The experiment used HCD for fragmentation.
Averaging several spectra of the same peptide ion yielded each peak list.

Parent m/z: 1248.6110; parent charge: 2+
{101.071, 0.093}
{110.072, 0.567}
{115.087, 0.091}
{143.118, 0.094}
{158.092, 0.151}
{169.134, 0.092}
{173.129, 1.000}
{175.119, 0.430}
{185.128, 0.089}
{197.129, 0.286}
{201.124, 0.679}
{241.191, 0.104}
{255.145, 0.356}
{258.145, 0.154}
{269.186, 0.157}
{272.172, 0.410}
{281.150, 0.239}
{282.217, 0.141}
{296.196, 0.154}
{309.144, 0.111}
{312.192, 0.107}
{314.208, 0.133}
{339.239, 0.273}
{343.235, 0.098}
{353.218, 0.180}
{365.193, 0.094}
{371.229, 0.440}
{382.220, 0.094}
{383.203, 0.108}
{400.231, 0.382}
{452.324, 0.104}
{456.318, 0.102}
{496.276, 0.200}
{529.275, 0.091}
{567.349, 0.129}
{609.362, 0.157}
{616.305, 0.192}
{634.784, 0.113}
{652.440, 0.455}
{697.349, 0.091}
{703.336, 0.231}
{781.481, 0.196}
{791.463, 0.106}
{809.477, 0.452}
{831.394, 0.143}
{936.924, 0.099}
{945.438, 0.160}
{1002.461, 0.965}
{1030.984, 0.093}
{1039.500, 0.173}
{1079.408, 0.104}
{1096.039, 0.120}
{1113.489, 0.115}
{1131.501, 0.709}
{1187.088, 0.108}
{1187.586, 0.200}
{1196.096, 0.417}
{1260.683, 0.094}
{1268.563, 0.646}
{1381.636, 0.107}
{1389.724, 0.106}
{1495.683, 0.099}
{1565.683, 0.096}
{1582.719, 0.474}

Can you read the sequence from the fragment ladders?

The neutral mass is 2495.207 Da for the 2+ precursor at m/z 1248.6110.

y-ion series, C-terminus onward, starting at 19.018 (water plus a proton):
y1 175.119: +156.101 = R
y2 272.172: +97.053 = P
y3 400.231: +128.059 = Q
y4 529.275: +129.044 = E
y5 616.305: +87.030 = S
y6 703.336: +87.031 = S
y7 831.394: +128.058 = Q
y8 945.438: +114.044 = N
y9 1002.461: +57.023 = G
y10 1131.501: +129.040 = E
y11 1268.563: +137.062 = H
y12 1381.636: +113.073 = L/I
y13 1495.683: +114.047 = N
y14 1582.719: +87.036 = S
From the last y ion to the intact peptide (MH+): 913.50 = an unassigned stretch

Start at 1.007 (a proton) and follow the b series from the N-terminus:
b2 201.124: +200.117 = maybe L/I + S, or T + V; order not shown
b3 314.208: +113.084 = L/I
b4 371.229: +57.021 = G

b 371.229 plus y 1582.719 differs from the neutral mass plus two protons by 543.27 = an unassigned stretch

Together the steps give {200.117}LG{543.27}SNLHEGNQSSEQPR, with each open stretch written as its mass. L is written for L/I.

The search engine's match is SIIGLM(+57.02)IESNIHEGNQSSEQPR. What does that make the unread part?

The gap of 200.117 is SI, calculated 200.116.
The gap of 543.27 is LM(+57.02)IE, calculated 543.273.
The peptide's calculated mass is 2495.207 Da.

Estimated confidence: 98%
Peak identities: 101.071 (immonium Q), 110.072 (immonium H), 158.092 (y1-NH3+), 173.129 (a2+), 175.119 (y1+), 201.124 (b2+), 255.145 (y2-NH3+), 272.172 (y2+), 296.196 (b3-H2O+), 314.208 (b3+), 343.235 (a4+), 353.218 (b4-H2O+), 365.193 (int(NIH)), 371.229 (b4+), 382.220 (y3-H2O+), 383.203 (y3-NH3+), 400.231 (y3+), 529.275 (y4+), 616.305 (y5+), 634.784 (y11++), 703.336 (y6+), 831.394 (y7+), 945.438 (y8+), 1002.461 (y9+), 1113.489 (y10-H2O+), 1131.501 (y10+), 1196.096 (y21-H2O++), 1268.563 (y11+), 1381.636 (y12+), 1495.683 (y13+), 1565.683 (y14-NH3+), 1582.719 (y14+)